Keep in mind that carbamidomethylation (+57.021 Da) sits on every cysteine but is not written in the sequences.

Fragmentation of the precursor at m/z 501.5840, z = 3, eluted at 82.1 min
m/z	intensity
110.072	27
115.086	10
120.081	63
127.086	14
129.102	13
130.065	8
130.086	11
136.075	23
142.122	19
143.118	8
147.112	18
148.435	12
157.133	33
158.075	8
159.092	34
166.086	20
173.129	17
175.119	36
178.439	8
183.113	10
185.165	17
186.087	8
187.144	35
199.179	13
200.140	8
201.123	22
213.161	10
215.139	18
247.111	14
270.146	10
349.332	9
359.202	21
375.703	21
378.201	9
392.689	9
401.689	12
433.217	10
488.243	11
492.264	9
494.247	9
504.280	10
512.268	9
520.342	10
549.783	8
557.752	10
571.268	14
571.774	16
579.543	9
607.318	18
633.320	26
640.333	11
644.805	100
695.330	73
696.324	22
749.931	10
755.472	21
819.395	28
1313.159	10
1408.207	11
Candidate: ITFFEDRSFQGR
Probability: 99%
Elemental formula: C68H99N19O20 | Cleavages seen: 6 of 11 | Residues whose order the peaks leave open: F4-E5, R7-G11
Annotation: 644.81 [y(10)++]; 695.33 [y(11)++]; 120.08 [immonium F]; 175.12 [y(1)]; 187.14 [a(2)]; 375.70 [y(6)++]; 215.14 [b(2)]; 571.77 [y(9)++ iso1]; 571.27 [y(9)++]; 433.22 [y(7)++]

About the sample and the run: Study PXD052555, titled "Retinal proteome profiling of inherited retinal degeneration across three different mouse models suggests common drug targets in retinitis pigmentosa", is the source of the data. The sample was taken from Mus musculus. Experimental condition: material: retina; genotype: Pde6b rd10 homozygous; health: retinitis pigmentosa model; time: postnatal day 38; setting: dark rearing to postnatal day 28, then cyclic light rearing for 9 days; sex: male. Protease used: trypsin. The mass spectrometer used was Q Exactive, with HCD as the fragmentation method.